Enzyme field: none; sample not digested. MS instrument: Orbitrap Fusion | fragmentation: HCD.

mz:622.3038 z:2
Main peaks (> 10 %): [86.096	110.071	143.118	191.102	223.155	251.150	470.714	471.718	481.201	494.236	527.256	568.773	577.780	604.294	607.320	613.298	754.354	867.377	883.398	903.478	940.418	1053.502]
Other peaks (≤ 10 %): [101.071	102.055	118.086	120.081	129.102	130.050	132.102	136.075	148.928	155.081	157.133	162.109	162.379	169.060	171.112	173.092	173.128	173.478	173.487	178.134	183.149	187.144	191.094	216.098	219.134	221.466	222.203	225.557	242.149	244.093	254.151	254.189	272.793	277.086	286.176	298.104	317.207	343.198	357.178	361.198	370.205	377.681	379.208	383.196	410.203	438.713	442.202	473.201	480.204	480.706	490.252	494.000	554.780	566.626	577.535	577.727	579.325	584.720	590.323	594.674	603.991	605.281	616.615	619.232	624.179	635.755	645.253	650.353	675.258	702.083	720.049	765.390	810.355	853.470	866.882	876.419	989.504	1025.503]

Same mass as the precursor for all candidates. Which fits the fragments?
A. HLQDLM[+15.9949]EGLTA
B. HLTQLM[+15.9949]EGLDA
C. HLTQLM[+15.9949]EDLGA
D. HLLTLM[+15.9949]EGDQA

Candidate A, HLQDLM[+15.9949]EGLTA. b and y ions matched to peaks: 15 for A, 2 for B, 2 for C and 2 for D.

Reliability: secure, 99%
What each peak is: 86.096 imm. L/I | 101.071 imm. Q | 102.055 imm. E | 110.071 imm. H | 143.118 internal-GL-28 | 171.112 internal-GL | 173.092 y2-18 | 191.102 y2 | 216.098 internal-QD-28 | 223.155 a2 | 242.149 internal-LQ | 244.093 internal-QD | 251.150 b2 | 277.086 internal-M[+15.9949]E | 286.176 y3-18 | 343.198 y4-18 | 357.178 internal-LQD | 361.198 b3-18 | 377.681 b6(2+) | 379.208 b3 | 442.202 b7(2+) | 470.714 b8(2+) | 490.252 y5 | 494.236 b4 | 527.256 b9(2+) | 568.773 b10-18(2+) | 577.780 b10(2+) | 579.325 a5 | 607.320 b5 | 613.298 p-18(2+) | 754.354 b6 | 876.419 b8-64 | 883.398 b7 | 940.418 b8 | 989.504 b9-64 | 1025.503 a9 | 1053.502 b9